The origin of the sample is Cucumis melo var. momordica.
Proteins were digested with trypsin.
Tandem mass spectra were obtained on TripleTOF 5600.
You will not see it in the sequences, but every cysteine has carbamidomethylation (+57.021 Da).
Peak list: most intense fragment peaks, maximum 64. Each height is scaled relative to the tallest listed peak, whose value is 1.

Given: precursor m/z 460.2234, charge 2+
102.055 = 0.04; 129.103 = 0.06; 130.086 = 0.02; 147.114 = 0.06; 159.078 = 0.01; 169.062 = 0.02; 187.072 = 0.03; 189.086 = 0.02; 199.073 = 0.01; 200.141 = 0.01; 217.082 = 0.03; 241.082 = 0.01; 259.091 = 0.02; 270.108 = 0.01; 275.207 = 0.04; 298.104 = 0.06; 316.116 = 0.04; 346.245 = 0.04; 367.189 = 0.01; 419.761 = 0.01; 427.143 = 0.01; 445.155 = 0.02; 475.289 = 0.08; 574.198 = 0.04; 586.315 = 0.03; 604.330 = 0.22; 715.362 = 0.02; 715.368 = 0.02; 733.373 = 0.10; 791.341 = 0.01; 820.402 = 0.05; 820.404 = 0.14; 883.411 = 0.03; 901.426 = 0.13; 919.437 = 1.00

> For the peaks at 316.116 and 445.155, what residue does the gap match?
The gap amounts to 129.039; the matching residue is glutamate (E) at residue mass 129.043.

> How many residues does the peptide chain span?
8 residues.

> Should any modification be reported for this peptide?
Yes, list acetylation on the N-terminus.

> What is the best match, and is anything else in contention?
[Acetyl]-GSEEEAKK (prob. 0.99)

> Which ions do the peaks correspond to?
102.055: imm. E, 129.103: y1-H2O, 130.086: y1-NH3, 147.114: y1, 159.078: a2, 169.062: b2-H2O, 187.072: b2, 189.086: int(SE-CO), 199.073: int(SE-H2O), 200.141: int(AK), 217.082: int(SE), 241.082: int(EE-H2O), 259.091: int(EE), 275.207: y2, 298.104: b3-H2O, 316.116: b3, 346.245: y3, 367.189: y6++, 427.143: b4-H2O, 445.155: b4, 475.289: y4, 574.198: b5, 586.315: y5-H2O, 604.330: y5, 715.362: y6-H2O, 733.373: y6, 820.404: y7, 919.437: parent